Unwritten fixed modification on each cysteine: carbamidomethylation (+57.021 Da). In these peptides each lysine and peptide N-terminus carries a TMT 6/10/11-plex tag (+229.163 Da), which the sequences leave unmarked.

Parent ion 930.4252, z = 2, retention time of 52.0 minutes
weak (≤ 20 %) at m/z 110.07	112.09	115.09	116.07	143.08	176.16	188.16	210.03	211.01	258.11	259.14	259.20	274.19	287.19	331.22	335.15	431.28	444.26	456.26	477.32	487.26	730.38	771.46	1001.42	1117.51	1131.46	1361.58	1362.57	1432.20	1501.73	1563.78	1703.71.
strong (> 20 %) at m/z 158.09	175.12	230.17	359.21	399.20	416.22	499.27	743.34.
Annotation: y(1) at 175.12; y(4) at 416.22; y(5) at 487.26; y(8) at 730.38; y(11) at 1117.51; y(13) at 1361.58; b(1) at 287.19; b(3) at 499.27; b(5) at 743.34; b(7) at 1001.42; y(1)-NH3 at 158.09; y(4)-NH3 at 399.20; a(1) at 259.20; immonium R-NH3 at 112.09; whole tag at 230.17; y(13)+i at 1362.57
Best match: GPDEDEEETAAAPGSR, probability 99%
Formula: C72[13C]4H119N20[15N]O33
Share of listed intensity explained: 58%
From protein: Putative transmembrane protein INAFM2 (INAFM2, P0DMQ5)
Residues: 138-153
Organism: Homo sapiens

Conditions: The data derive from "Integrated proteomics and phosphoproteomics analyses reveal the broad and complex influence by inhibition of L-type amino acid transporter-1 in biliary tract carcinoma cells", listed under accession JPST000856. The specimen is from Homo sapiens. The sample: strain: KKU-213; material: biliary tract cancer cells; extract: whole proteome. Cleaved with trypsin. Acquired on Q Exactive.